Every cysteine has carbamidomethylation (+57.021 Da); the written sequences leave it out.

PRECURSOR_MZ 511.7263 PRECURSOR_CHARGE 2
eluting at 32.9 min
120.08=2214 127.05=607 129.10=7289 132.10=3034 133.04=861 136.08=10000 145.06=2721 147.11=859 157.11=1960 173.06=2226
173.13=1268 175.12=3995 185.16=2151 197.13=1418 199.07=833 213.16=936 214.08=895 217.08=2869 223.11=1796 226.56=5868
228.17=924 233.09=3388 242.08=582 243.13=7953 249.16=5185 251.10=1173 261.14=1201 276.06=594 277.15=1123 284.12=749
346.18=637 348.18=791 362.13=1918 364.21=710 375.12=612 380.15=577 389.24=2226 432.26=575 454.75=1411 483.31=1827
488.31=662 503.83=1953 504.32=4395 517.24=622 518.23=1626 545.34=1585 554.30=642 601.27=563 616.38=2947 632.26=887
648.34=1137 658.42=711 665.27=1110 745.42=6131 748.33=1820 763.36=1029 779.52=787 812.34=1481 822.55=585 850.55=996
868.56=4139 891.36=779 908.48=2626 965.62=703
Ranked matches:
- DGSDCVKEL - 0.99
Molecular formula: C40H67N11O18S; Theoretical neutral mass: 1021.4386 Da; Backbone bonds with an ion: 7 of 8; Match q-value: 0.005; Protein: CRISPR-associated protein, Cmr1 family (Ferpe_1537, H9UDL2); Position in protein: 316-324; Measured neutral mass: 1021.438 Da; Termini: one end was not made by the enzyme
Fragment annotation:
132.10 → y1
133.04 → imm C(cam)
145.06 → a2
173.06 → b2
242.08 → b3-18
243.13 → y2-18
261.14 → y2
389.24 → y3
488.31 → y4
648.34 → y5
763.36 → y6

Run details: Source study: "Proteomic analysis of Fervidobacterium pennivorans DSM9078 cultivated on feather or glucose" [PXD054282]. Source species: Fervidobacterium pennivorans DSM 9078. The sample: strain: DSM 9078; genome: CP003260. The protein sample was treated with trypsin for digestion. The data come from Orbitrap Exploris 480.